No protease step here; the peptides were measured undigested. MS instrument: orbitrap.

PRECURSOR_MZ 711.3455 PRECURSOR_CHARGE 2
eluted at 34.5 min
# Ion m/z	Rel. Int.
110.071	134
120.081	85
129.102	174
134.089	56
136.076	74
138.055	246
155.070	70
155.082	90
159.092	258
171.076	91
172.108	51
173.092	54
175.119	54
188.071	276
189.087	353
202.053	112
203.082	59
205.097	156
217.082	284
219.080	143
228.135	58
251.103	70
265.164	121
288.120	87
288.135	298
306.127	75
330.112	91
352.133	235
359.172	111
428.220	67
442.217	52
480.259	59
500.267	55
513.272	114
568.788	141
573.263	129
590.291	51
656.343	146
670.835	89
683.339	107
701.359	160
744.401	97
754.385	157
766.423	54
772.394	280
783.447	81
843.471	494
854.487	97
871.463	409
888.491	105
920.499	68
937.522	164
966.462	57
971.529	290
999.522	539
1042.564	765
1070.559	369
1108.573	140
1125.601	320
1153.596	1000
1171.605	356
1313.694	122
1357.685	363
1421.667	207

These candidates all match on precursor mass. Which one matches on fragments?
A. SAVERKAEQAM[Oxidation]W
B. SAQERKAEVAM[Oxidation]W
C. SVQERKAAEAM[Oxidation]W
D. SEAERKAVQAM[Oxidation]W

SEAERKAVQAM[Oxidation]W, candidate D. Compare the matched b and y ions: 6 for A, 5 for B, 5 for C and 11 for D.

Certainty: confident
Assignments: Imm-W (159.092), a2+ (189.087), y1+ (205.097), b2+ (217.082), b3+ (288.120), y2-CH4SO+ (288.135), y2+ (352.133), y3-CH4SO+ (359.172), b9++ (500.267), b5+ (573.263), b6+ (701.359), a7+ (744.401), b7-H2O+ (754.385), b7+ (772.394), a8+ (843.471), b8+ (871.463), a9+ (971.529), b9+ (999.522), a10+ (1042.564), b10+ (1070.559), b11-CH4SO+ (1153.596)